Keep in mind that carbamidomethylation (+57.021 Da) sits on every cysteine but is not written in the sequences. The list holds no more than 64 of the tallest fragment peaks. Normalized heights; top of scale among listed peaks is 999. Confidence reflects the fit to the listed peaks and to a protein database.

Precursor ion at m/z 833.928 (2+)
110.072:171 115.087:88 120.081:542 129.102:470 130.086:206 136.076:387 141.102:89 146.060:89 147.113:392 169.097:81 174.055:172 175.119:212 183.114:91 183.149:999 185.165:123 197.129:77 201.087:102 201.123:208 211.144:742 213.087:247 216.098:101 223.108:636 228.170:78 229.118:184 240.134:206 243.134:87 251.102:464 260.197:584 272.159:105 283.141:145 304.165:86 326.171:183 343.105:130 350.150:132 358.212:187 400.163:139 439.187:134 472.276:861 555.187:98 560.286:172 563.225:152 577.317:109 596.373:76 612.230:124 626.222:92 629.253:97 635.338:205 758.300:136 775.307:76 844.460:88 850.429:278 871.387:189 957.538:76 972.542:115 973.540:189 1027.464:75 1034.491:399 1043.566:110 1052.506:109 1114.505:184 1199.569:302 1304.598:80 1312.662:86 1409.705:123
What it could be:
1. GSIPLFW[+15.9949]SQYPDIK, probability 90%
Mods: oxidation on W7 | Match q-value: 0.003 | Protein match: Phosphatidylinositol-3-phosphatase SAC1 (LOC118277110, A0A9R0DFT6) | Measured neutral mass: 1665.841 Da
Matched peaks: 120.081 F immonium | 129.102 y1-H2O | 130.086 y1-NH3 | 136.076 Y immonium | 147.113 y1 | 240.134 b3-H2O | 260.197 y2 | 326.171 internal PDI | 358.212 internal PLF | 472.276 y4 | 560.286 internal PLFW[+15.9949] | 635.338 y5 | 850.429 y7 | 1034.491 y8-H2O | 1052.506 y8 | 1199.569 y9 | 1312.662 y10 | 1409.705 y11

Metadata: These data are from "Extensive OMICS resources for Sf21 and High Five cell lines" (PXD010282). Organisms in this study: Spodoptera frugiperda and Trichoplusia ni. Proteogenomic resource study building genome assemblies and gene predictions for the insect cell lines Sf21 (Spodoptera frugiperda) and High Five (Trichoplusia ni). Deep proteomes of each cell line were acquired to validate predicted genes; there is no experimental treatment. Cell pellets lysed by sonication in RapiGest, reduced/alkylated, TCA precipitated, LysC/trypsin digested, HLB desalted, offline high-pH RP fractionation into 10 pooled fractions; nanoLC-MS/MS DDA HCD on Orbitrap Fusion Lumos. Sample details: strain: Sf21; material: cells; extract: tryptic peptides, high pH reversed-phase prefractionated; method: MaxQuant Andromeda peak list, HCD FTMS. Digestion enzyme: trypsin. Charge deconvolution was applied to those fragments whose charge was readable.